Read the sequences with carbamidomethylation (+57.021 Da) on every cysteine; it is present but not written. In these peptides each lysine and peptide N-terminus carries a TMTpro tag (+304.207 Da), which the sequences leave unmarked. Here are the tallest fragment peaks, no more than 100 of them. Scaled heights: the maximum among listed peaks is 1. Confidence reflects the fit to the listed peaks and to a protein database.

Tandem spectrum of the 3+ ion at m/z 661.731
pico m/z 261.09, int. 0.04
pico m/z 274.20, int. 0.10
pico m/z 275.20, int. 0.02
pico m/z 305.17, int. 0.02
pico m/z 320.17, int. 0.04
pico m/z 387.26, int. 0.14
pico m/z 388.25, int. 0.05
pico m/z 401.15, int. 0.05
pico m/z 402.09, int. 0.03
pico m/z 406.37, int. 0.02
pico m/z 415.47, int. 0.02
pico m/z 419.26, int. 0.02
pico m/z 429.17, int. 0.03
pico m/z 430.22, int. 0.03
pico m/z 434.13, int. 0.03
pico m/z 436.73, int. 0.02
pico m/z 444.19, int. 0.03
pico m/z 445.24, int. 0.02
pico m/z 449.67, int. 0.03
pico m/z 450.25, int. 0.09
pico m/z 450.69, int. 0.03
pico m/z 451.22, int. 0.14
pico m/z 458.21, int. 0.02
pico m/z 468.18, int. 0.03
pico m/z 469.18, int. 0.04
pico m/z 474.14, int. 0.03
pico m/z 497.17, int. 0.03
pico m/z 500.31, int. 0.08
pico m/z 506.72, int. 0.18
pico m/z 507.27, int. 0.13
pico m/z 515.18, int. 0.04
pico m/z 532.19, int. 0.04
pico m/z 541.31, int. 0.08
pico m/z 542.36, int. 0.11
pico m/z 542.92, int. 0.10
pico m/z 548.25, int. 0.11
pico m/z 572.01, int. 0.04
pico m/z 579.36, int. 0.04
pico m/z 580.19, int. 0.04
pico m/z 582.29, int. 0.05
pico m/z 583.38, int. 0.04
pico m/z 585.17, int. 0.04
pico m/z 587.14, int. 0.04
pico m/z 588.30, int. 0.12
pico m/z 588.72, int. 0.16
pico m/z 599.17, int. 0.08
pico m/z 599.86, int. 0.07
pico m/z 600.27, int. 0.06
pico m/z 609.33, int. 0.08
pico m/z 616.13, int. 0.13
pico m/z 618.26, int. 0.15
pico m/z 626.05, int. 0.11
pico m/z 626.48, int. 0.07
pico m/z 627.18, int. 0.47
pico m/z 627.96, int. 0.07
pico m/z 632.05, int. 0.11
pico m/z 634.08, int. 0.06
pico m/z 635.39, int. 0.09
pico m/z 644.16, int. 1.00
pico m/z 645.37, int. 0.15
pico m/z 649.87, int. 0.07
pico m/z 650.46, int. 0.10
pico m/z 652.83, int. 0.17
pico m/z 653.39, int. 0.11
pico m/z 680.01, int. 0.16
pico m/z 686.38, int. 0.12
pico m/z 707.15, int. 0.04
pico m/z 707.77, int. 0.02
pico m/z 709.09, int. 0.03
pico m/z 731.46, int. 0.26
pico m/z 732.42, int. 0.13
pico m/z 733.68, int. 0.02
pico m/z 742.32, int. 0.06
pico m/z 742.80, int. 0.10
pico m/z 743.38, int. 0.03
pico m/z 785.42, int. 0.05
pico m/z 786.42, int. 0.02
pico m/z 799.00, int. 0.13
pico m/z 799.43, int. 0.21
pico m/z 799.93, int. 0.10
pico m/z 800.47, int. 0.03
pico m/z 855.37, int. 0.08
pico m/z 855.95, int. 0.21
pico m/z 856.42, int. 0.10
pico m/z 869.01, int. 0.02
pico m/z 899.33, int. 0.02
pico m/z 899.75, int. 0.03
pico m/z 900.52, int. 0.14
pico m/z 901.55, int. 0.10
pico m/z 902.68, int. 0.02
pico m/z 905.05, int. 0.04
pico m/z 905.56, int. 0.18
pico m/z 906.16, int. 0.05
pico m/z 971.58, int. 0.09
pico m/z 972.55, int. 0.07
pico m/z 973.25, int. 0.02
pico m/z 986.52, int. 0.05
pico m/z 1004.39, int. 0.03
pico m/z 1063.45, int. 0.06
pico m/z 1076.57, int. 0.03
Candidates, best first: {"AELLPAIADVDAILVR": "99%"}
PTMs: only the fixed ones
Matched intensity: 31%
Protein's organism: Streptomyces formicae
Neutral mass: 1982.171 Da
Stretches of unproven order: A1-L4, P5-A6, D11-A12
Peak assignments:
y2: 274.20
y3: 387.26
y3 M+1: 388.25
y8²⁺: 451.22
y4: 500.31
b8²⁺: 542.36
y10²⁺: 542.92
b9²⁺: 599.86
y12²⁺: 627.18
y6: 686.38
b4: 731.46
b4 M+1: 732.42
y7: 785.42
y7 M+1: 786.42
b13²⁺: 799.43
b14²⁺: 855.95
y8: 900.52
y8 M+1: 901.55
b15²⁺: 905.05
y9: 971.58
y9 M+1: 972.55

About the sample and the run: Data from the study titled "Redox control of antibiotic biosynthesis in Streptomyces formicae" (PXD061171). Sample source (organism): Streptomyces formicae. Recorded for this sample: material: whole-cell biomass; medium: SFM agar; time: 5 days growth. The sample was digested using trypsin. Instrument: Orbitrap Eclipse, CID. Expect fragment mass errors of up to 0.5 m/z.